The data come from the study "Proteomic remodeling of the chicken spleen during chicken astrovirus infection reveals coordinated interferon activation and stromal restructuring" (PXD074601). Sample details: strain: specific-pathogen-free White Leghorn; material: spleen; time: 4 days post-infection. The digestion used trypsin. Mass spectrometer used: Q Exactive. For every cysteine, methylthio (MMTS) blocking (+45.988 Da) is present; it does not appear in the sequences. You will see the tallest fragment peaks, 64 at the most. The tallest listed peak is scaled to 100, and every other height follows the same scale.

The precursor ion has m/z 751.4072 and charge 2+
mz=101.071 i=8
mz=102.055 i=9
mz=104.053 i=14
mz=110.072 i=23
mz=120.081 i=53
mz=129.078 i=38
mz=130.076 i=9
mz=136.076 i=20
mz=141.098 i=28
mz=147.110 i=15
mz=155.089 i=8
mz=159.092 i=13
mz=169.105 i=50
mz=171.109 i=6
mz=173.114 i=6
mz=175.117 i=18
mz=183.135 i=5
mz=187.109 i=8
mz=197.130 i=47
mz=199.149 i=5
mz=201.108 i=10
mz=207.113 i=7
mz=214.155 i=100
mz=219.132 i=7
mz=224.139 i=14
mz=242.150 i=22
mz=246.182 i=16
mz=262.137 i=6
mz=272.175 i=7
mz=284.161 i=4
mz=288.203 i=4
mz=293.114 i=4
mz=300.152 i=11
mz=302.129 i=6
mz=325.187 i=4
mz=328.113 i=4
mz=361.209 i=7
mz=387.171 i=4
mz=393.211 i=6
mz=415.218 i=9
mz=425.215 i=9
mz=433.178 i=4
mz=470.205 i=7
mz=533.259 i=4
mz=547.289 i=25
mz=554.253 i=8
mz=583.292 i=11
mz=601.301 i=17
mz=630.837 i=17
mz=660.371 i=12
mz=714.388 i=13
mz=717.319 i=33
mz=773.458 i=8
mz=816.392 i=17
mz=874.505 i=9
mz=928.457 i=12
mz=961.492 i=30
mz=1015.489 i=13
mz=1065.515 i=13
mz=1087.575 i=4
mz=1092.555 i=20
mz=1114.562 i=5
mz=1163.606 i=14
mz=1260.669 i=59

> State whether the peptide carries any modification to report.
None to report.

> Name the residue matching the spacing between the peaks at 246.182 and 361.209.
The separation is 115.027, consistent with aspartate (D) at residue mass 115.027.

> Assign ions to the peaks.
246.182,y2
361.209,y3
547.289,y4
660.371,y5
773.458,y6
874.505,y7
1163.606,y10
1260.669,y11
630.837,y11++
242.150,b2
224.139,b2-H2O
393.211,b4-NH3
101.071,a1
214.155,a2
387.171,int. PAMS
601.301,int. PAMSTL
104.053,Imm-M
159.092,Imm-W

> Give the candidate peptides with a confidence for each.
1. QIPAMSTLIWDVK, 0.99

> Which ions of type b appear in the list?
b2.

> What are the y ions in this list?
y2, y3, y4, y5, y6, y7, y10 and y11.

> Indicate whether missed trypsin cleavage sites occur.
No site was missed.